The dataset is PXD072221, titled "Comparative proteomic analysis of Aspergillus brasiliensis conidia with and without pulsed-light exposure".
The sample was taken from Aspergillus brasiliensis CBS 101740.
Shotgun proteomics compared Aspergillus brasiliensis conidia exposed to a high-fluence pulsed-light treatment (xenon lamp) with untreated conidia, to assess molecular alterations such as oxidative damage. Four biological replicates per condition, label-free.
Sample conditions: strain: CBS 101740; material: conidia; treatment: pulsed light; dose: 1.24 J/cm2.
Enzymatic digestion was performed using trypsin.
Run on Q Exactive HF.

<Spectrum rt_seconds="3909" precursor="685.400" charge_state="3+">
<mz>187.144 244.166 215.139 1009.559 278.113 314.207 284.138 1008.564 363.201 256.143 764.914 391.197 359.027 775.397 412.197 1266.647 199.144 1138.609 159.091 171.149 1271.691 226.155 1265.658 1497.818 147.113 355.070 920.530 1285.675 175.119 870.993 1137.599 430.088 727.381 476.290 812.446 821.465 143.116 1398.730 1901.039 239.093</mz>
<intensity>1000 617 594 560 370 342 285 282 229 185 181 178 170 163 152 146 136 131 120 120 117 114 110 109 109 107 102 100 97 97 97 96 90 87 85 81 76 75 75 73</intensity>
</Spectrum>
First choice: TIVVIGTVTDDNRLLTVPK
Confidence in the match: 0.90
Theoretical neutral mass: 2053.1783 Da; Bonds covered: 8 of 18; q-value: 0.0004; Organism: Aspergillus brasiliensis
Interpreted peaks:
147.113 y1
244.166 y2
1271.691 y11
764.914 y14^2
821.465 y15^2
870.993 y16^2
920.530 y17^2
215.139 b2
314.207 b3
1497.818 b14
226.155 y2-18
187.144 a2
171.149 int VV-28
199.144 int VV